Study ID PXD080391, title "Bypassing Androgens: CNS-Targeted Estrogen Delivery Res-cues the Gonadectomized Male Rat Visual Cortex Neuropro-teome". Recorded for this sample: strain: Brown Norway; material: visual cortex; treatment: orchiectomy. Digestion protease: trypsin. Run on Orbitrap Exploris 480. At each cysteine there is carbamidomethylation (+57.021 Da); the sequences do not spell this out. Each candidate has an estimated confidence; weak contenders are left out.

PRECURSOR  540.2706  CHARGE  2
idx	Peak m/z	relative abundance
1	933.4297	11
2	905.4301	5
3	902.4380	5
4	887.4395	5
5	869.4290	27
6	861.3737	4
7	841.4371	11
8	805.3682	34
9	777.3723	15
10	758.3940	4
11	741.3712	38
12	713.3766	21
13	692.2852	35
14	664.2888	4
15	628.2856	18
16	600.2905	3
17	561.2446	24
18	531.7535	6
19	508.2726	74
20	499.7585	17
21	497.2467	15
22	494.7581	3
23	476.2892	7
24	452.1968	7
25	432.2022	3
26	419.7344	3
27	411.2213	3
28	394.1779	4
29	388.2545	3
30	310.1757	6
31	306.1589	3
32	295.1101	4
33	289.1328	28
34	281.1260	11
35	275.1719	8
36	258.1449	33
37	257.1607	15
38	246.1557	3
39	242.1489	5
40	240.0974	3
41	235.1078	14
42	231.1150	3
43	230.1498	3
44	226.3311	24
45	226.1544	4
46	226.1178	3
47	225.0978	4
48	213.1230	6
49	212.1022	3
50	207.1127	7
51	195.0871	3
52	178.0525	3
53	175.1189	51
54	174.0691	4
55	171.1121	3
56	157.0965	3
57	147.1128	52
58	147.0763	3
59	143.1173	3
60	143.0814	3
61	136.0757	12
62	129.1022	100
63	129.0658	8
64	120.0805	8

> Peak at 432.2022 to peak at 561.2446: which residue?
The gap amounts to 129.0424; the matching residue is glutamate (E) at residue mass 129.0426.

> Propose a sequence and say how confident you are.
{"RM(+15.99)QEMLQK": 0.98}

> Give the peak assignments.
y1-H2O 129.1022
y1 147.1128
y2-H2O 257.1607
y2-NH3 258.1449
y2 275.1719
b4++ 281.1260
y3 388.2545
b3 432.2022
b4-CH4SO 497.2467
precursor-CH4SO++ 508.2726
precursor-NH3++ 531.7535
b4 561.2446
b5-CH4SO 628.2856
a5 664.2888
b5 692.2852
b6-CH4SO 741.3712
a6 777.3723
b6 805.3682
b7-CH4SO 869.4290
y7-H2O 905.4301
b7 933.4297

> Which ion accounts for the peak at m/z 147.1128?
The peak at m/z 147.1128 comes from y1, that is, the last residue (K), charge 1+.

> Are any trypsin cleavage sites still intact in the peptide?
The sequence shows 1: after R1.

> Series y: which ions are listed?
y1, y2 and y3.

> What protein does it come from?
Septin-5 (Septin5, Q9JJM9), residues 354 to 361; it is shared, with other genes numbering 1.